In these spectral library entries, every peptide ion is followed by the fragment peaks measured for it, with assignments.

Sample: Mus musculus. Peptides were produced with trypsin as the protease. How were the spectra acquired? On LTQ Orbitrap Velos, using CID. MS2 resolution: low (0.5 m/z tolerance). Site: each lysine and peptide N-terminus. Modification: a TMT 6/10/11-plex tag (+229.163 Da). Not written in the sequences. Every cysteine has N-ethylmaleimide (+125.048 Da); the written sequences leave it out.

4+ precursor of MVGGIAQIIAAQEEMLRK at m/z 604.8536
200.12 3%; 266.65 2%; 313.14 1%
323.35 2% y(3)++; 330.23 2%; 344.32 6%
376.27 4% y(1); 377.34 2%; 379.84 30%
380.87 2%; 388.66 11% y(4)++; 389.37 6%
443.93 19% b(7)++; 445.09 1%; 453.25 4% y(5)++
454.03 4%; 473.49 11% y(10)+++; 475.35 1%
486.52 5%; 490.33 2%; 491.35 2%
499.67 1%; 500.49 83% b(8)++; 501.37 8%
502.21 2%; 506.25 2%; 511.09 9% y(11)+++
511.79 2%; 517.73 7%; 518.41 5%
543.06 2%; 548.06 10%; 549.11 5%
553.83 8%; 556.84 42% b(9)++; 557.51 29%
558.97 1%; 569.49 1%; 571.93 2%
573.54 2%; 574.26 3% b(4); 575.49 1%
577.54 11% y(13)+++; 582.00 30% y(7)++; 582.84 2%
583.88 2%; 587.31 4%; 588.30 2%
590.52 1%; 592.35 27% b(10)++; 593.01 24%
594.29 1%; 596.06 4%; 617.31 48% y(8)++
617.96 47%; 619.21 2%; 628.06 11% b(11)++
628.90 3%; 643.75 1%; 644.64 3%
652.86 67% y(9)++; 653.57 56%; 655.07 1%
681.00 2%; 681.65 2%; 686.60 2%
687.38 21% b(5); 688.36 9% b(5) isotope; 689.46 1%
691.99 1%; 700.89 3%; 708.56 2%
709.33 84% y(10)++; 709.95 100%; 710.88 8%
711.64 2%; 756.59 6% b(13)++; 757.45 2%
758.42 8% b(6); 759.45 3%; 766.15 38% y(11)++
767.03 5%; 806.52 1%; 821.13 7%
822.03 2%; 823.07 1%; 830.19 15% y(12)++
831.12 3%; 865.65 1%; 886.46 30% b(7) or b(15)++
887.45 13%; 888.48 2%; 943.24 2% b(16)++
999.53 7% b(8); 1000.46 3% b(8) isotope; 1112.55 1%
Confidence: high